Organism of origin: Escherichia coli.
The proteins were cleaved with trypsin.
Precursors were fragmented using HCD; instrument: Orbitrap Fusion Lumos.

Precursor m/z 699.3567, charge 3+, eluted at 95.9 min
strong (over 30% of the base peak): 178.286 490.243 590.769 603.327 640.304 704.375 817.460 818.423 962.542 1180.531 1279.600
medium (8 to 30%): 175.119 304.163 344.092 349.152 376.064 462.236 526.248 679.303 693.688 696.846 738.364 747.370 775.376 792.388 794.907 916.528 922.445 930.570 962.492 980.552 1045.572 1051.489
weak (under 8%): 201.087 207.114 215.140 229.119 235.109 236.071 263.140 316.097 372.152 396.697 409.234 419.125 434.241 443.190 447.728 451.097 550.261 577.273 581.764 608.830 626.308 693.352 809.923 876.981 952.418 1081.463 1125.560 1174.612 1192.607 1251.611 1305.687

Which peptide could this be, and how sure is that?
VFRQEDFEEVITLWER
Confidence: high

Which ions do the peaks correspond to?
175.119 → y1
304.163 → y2
490.243 → y3
603.327 → y4
704.375 → y5
817.460 → y6
409.234 → y6^2
916.528 → y7
1045.572 → y8
1174.612 → y9
775.376 → b6
922.445 → b7
1051.489 → b8
526.248 → b8^2
1180.531 → b9
590.769 → b9^2
1279.600 → b10
640.304 → b10^2
696.846 → b11^2
747.370 → b12^2
581.764 → b9-18^2
738.364 → b12-18^2
794.907 → b13-18^2
1251.611 → a10
693.352 → prec-18^3
215.140 → IT internal
229.119 → EV internal
693.688 → prec-18^3 iso1

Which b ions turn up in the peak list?
b6, b7, b8, b9, b10, b11 and b12.

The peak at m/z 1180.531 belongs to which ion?
mz=1180.531; ion=b9; description=the first 9 residues (VFRQEDFEE), charge 1+